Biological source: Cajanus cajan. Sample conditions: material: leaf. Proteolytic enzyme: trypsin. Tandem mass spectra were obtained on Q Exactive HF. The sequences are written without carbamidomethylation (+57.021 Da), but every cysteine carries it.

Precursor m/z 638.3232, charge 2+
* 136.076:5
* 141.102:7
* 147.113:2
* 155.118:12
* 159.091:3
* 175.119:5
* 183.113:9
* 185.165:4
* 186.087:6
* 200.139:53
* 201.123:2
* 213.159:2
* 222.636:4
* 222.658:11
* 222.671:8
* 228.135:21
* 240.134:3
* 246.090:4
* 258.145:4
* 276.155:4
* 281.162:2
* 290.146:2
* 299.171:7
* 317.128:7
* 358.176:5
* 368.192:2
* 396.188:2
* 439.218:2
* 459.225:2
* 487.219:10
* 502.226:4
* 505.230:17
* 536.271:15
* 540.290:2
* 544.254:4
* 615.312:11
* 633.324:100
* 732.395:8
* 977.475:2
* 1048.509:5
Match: NIANMVPPYEK (99%)
Mods: none
Elemental formula: C57H90N14O17S
Calculated monoisotopic mass: 1274.6329 Da
Intensity explained: 74%
Bonds covered: 8 of 10
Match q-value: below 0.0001
Protein match: Carbonic anhydrase (KK1_012447, A0A151TGL4)
Location: 110-120
Taxon: Cajanus cajan
Residues whose order the peaks leave open: N1-I2, N4-M5
Explained peaks:
147.11  y(1)
276.16  y(2)
439.22  y(3)
536.27  y(4)
633.32  y(5)
732.40  y(6)
977.48  y(8)
1048.51  y(9)
228.14  b(2)
299.17  b(3)
544.25  b(5)
258.15  y(2)-H2O
615.31  y(5)-H2O
281.16  b(3)-H2O
396.19  b(4)-NH3
200.14  a(2)
186.09  internal AN
246.09  internal NM
317.13  internal ANM
358.18  internal PPY
487.22  internal PPYE
136.08  imm Y